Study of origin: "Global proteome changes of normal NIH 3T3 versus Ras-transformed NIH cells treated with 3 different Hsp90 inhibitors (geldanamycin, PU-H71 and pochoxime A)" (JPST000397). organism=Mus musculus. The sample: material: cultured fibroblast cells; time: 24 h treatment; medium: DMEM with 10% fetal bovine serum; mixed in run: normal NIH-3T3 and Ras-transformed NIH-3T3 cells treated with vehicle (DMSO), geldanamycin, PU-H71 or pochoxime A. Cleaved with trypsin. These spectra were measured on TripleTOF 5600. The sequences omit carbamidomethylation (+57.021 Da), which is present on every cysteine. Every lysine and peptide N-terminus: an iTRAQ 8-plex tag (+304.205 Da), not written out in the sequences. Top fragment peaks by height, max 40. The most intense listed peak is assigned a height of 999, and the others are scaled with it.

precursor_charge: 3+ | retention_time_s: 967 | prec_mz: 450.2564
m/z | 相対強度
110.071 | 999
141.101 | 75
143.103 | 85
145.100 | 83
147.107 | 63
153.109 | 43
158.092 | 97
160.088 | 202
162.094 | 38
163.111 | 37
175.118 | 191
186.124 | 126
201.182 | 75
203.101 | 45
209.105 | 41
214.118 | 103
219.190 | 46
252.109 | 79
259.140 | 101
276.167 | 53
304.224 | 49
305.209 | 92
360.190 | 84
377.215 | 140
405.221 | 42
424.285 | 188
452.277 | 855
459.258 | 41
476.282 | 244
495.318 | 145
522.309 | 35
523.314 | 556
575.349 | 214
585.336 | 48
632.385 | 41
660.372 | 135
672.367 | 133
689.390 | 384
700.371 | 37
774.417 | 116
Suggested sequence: FAHNVVTTR
Match probability: 99%
Chemical formula: C53[13C]7H97N18[15N]O16
Calculated mass: 1347.7566 Da
Precursor error: -6.8 ppm
Explained intensity: 84%
Bonds covered: 8 of 8
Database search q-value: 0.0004
Protein match: Inter-alpha-trypsin inhibitor heavy chain H3 (Itih3, Q61704)
Ions assigned:
- imm(H), 110.071
- y(1)-NH3, 158.092
- y(1), 175.118
- internal NV-CO, 186.124
- internal TT, 203.101
- internal NV, 214.118
- internal HN, 252.109
- y(2)-NH3, 259.140
- y(2), 276.167
- cleaved tag, 305.209
- y(3)-NH3, 360.190
- y(3), 377.215
- y(7)-NH3²⁺, 405.221
- a(1), 424.285
- b(1), 452.277
- y(4)-NH3, 459.258
- y(4), 476.282
- a(2), 495.318
- b(2), 523.314
- y(5), 575.349
- a(3), 632.385
- b(3), 660.372
- y(6)-NH3, 672.367
- y(6), 689.390
- b(4), 774.417